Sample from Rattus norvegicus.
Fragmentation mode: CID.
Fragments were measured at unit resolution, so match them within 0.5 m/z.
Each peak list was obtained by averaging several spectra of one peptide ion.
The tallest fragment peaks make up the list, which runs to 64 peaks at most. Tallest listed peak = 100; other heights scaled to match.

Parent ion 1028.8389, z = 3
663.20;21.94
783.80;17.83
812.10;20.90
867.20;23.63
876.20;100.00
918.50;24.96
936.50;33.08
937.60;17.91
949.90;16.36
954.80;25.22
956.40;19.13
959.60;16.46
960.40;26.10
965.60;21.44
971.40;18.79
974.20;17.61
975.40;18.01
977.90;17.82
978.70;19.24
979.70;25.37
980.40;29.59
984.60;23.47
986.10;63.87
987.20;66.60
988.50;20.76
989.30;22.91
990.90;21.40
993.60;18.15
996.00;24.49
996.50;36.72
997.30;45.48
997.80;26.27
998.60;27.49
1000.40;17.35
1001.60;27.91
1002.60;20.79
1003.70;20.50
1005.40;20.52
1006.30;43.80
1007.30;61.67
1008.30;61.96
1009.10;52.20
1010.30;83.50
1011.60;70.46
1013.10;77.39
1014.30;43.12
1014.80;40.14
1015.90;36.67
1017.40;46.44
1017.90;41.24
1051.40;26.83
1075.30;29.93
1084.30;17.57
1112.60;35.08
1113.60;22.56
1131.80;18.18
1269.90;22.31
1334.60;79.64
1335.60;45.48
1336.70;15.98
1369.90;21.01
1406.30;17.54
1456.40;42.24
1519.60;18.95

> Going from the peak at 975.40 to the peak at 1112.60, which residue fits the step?
The residue mass of histidine (H) is 137.06, which matches the gap of 137.20.

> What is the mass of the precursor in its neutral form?
First m/z − 1.00728, then × 3: 3083.495 Da.

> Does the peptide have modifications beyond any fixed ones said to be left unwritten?
No, none to report.

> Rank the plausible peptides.
KKEEFQKGHPDLQGQPADDIFESIGDR - 0.99

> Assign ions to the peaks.
  936.50 y8
  1051.40 y9
  1334.60 y12
  1519.60 y14
  987.20 y18(2+)
  1084.30 y20(2+)
  918.50 b7
  975.40 b8
  1112.60 b9
  783.80 b13(2+)
  812.10 b14(2+)
  876.20 b15(2+)
  960.40 b17(2+)
  1017.40 b18(2+)
  1131.80 b20(2+)
  1269.90 b22(2+)
  1369.90 b24(2+)
  867.20 b15-H2O(2+)
  1075.30 b19(2+) or y20-H2O(2+)
  937.60 y8+i
  1113.60 b9+i
  1335.60 y12+i

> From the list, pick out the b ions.
b7, b8, b9, b13, b14, b15, b17, b18, b20, b22 and b24.

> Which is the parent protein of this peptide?
Protein ERGIC-53 (Lman1, Q62902), residues 311 to 337.